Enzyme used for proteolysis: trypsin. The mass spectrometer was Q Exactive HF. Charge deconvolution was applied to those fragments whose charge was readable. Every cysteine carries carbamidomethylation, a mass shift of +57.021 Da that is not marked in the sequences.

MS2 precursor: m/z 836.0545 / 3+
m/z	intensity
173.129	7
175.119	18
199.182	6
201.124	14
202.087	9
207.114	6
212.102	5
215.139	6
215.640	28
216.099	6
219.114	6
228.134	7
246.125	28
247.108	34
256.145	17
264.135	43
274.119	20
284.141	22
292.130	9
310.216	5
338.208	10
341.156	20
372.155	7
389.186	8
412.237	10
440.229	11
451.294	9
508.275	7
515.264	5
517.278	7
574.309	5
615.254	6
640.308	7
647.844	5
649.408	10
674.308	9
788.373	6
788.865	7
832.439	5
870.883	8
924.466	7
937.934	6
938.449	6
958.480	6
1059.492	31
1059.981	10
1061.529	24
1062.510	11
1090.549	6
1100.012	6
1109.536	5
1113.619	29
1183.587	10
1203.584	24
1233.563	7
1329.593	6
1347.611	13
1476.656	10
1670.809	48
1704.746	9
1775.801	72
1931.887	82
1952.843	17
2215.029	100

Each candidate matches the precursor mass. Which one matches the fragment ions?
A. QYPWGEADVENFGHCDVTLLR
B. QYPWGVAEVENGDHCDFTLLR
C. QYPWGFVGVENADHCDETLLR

B: QYPWGVAEVENGDHCDFTLLR.

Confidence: 99%
Assigned peaks:
- 2215.029: y19
- 1931.887: y17
- 1775.801: y15
- 264.135: a2
- 1059.492: y18^2
- 1061.529: y8
- 284.141: PW internal
- 274.119: b2-18
- 175.119: y1
- 256.145: PW-28 internal
- 1347.611: y11
- 440.229: PWGV internal
- 1476.656: y12
- 649.408: y5
- 292.130: b2
- 1704.746: y14
- 674.308: y11^2
- 389.186: b3
- 1233.563: y10
- 640.308: PWGVAE internal
- 372.155: b3-17
- 228.134: GVA internal
- 924.466: y7
- 788.373: y13^2
- 615.254: b5-17
- 215.139: TL internal
- 937.934: y16^2
- 1329.593: y11-18